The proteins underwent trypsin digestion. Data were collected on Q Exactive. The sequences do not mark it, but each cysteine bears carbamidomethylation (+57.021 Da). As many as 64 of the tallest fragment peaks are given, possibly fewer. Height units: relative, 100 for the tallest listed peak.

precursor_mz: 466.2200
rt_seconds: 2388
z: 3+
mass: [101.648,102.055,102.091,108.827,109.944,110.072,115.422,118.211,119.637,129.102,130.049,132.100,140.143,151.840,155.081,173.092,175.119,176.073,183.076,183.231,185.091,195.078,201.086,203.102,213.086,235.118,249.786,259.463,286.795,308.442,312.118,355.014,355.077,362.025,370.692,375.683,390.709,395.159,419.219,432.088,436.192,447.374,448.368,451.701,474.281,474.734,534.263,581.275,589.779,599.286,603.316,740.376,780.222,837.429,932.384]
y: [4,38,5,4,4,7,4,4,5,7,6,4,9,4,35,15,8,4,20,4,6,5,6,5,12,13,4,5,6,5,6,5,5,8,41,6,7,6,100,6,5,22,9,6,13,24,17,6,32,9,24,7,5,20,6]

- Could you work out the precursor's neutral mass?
  1395.638 Da = 3 × (m/z − 1.00728).

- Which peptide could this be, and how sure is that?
  EAETEPHEGK[GG]R
Estimated probability: 99%

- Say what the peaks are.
  y1 = 175.119, y3 = 474.281, y4 = 603.316, y5 = 740.376, y5²⁺ = 370.692, y6 = 837.429, y6²⁺ = 419.219, y8²⁺ = 534.263, b2 = 201.086, y7-H2O²⁺ = 474.734, y9-H2O²⁺ = 589.779, b2-H2O = 183.076, b3-H2O = 312.118, a1 = 102.055, a2 = 173.092, int PH = 235.118, imm. H = 110.072

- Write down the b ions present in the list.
  b2.

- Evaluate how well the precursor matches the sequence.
  By calculation the m/z is 466.2199, which means an error of +0.2 ppm.

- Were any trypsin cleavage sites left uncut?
  Zero.